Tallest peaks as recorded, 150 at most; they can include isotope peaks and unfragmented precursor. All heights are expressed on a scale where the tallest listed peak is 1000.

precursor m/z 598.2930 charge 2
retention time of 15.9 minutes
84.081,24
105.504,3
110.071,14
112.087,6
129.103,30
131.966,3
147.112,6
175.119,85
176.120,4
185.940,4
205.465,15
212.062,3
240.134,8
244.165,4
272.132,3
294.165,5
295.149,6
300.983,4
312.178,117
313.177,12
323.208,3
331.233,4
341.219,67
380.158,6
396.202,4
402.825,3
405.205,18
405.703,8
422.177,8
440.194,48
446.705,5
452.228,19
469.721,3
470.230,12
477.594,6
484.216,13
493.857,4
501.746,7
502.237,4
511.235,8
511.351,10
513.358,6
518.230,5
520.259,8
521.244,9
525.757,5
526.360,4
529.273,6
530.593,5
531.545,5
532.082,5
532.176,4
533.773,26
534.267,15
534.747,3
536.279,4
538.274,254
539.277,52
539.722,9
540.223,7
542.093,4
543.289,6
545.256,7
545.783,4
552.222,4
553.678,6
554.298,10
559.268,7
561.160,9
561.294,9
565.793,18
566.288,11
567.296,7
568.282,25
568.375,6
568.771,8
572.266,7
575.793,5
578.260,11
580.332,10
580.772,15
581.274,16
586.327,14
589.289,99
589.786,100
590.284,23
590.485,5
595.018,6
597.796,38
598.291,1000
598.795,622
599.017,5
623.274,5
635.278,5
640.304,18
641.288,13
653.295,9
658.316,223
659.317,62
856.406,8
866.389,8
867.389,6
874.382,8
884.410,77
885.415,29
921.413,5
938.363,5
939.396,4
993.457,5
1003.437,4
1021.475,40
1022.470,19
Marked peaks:
y1 +R: 175.12
y2 +H: 312.18
y4 +PE: 538.27
y5 +D: 653.30
y6(2+) +R: 405.21
y7(2+) +E: 469.72
y8(2+) +K: 533.77
b4: 543.29
b5 +D: 658.32
b7 +PE: 884.41
b8 +H: 1021.48
b8(2+): 511.24
y2-18: 294.17
y2-17: 295.15
y4-18: 520.26
y4-17: 521.24
y6-18(2+): 396.20
y7-17: 921.41
b2-18: 240.13
b5-18: 640.30
b5-17: 641.29
b8-18(2+): 502.24
precursor-18(2+): 589.29
precursor-17(2+): 589.79
precursor(2+): 598.29
internal KERD: 529.27
immonium K-17: 84.08
immonium H: 110.07
immonium R-17: 112.09
y1 13C: 176.12
y6(2+) 13C: 405.70
y4 13C: 539.28
precursor-17(2+) 13C: 590.28
precursor(2+) 13C: 598.80
b5 13C: 659.32
b7 13C: 885.42
b8 13C: 1022.47
Ranked matches: {"EKERDPEHR": "99%"}
Formula: C48H78N18O18 | Error: -2.3 ppm | Explained intensity: 81% | Bond coverage: 7 of 8 | Protein match: Vitamin K epoxide reductase complex subunit 1-like protein 1 (VKORC1L1, Q8N0U8) | Residues: 39-47 | Precursor neutral mass: 1194.571 Da

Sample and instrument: The sample was obtained from Homo sapiens. Digestion was done with trypsin. Fragmentation was carried out by HCD, with Q Exactive HF as the instrument.